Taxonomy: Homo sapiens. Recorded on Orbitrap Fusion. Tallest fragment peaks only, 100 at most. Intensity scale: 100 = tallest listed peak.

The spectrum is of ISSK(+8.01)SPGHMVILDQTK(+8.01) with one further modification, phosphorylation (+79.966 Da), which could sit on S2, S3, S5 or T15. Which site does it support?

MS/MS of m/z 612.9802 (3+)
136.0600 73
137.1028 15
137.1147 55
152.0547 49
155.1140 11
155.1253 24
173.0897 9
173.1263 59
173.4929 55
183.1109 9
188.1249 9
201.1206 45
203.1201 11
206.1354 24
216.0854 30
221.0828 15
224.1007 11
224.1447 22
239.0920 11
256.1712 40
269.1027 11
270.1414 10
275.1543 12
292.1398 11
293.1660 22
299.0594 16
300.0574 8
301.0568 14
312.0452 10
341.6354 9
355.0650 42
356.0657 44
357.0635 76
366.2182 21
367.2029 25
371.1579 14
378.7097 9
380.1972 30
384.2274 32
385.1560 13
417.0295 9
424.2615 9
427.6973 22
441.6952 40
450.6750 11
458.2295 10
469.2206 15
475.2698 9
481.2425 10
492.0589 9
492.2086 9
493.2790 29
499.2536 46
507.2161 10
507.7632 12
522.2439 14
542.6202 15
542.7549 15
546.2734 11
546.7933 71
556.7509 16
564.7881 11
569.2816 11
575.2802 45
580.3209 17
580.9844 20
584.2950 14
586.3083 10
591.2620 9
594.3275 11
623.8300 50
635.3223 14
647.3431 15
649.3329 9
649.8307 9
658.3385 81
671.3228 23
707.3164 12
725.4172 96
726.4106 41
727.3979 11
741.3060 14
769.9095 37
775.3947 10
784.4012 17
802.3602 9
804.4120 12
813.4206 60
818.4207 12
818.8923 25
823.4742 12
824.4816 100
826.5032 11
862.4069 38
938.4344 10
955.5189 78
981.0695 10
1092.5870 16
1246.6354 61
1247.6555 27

The site is S5: ISSK(+8.01)S(+79.97)PGHMVILDQTK(+8.01). A modification at S5 accounts for b4 at 424.2615, y12^2 at 707.3164 and y13^2 at 775.3947, whereas one at S3 does not. A modification at S5 accounts for b2 at 201.1206, y12^2 at 707.3164 and y14^2 at 818.8923, whereas one at S2 does not. When tested against y6 at 725.4172, y7 at 824.4816 and y8 at 955.5189, the placement at S5 holds and the placement at T15 does not.

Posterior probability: 99%
Fragment annotation: y1-18 = 137.1147; y1 = 155.1253; a2 = 173.1263; b2-18 = 183.1109; b2 = 201.1206; int. SK(+8.01)-18 = 206.1354; int. SK(+8.01) = 224.1447; y2 = 256.1712; int. HM = 269.1027; b3-18 = 270.1414; int. PGH = 292.1398; y3-18 = 366.2182; y3-17 = 367.2029; y3 = 384.2274; b4 = 424.2615; b8^2 = 441.6952; b9-98^2 = 458.2295; y4-18 = 481.2425; b5-98 = 493.2790; y4 = 499.2536; b9^2 = 507.2161; b10-98^2 = 507.7632; int. PGHMV = 522.2439; y14^3 = 546.2734; y9^2 = 546.7933; b10^2 = 556.7509; y15^3 = 575.2802; p-98^3 = 580.3209; b5 = 591.2620; y5-18 = 594.3275; y11^2 = 623.8300; int. PGHMVI = 635.3223; b7-98 = 647.3431; y12-98^2 = 658.3385; y12^2 = 707.3164; y6 = 725.4172; y13-98^2 = 726.4106; y14-98^2 = 769.9095; y13^2 = 775.3947; b8-98 = 784.4012; y15-98^2 = 813.4206; y14^2 = 818.8923; y7 = 824.4816; y15^2 = 862.4069; y8 = 955.5189; y9 = 1092.5870; y11 = 1246.6354; y11+i = 1247.6555